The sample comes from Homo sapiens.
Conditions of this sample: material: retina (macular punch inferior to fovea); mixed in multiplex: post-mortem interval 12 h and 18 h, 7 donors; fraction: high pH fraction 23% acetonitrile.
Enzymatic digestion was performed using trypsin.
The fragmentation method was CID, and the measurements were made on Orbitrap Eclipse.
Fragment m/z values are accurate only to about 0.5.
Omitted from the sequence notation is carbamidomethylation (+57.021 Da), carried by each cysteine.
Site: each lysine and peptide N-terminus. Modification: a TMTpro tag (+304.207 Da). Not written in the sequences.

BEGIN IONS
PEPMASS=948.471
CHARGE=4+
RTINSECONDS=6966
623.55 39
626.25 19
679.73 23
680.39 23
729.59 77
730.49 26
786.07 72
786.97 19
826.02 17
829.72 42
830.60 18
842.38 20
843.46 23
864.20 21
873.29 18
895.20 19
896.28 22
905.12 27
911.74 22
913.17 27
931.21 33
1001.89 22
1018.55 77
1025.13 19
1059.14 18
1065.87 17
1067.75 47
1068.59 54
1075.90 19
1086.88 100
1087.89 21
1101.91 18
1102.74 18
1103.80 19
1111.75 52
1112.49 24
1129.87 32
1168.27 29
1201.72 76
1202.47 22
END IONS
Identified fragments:
m/z 626.25: y5
m/z 842.38: y7 +TN(deam)
m/z 913.17: y8 +A
m/z 1067.75: y21^2
m/z 843.46: b5
m/z 1065.87: b18^2
m/z 896.28: y8-NH3
m/z 895.20: y18^2 or y8-H2O
m/z 1101.91: b19^2 or y22-H2O^2
Ranking:
* VLVNLSEDALVLSSEEGAAAYNGIGTATN(deam)GSFCR [tentative]
Neutral mass: 3789.855 Da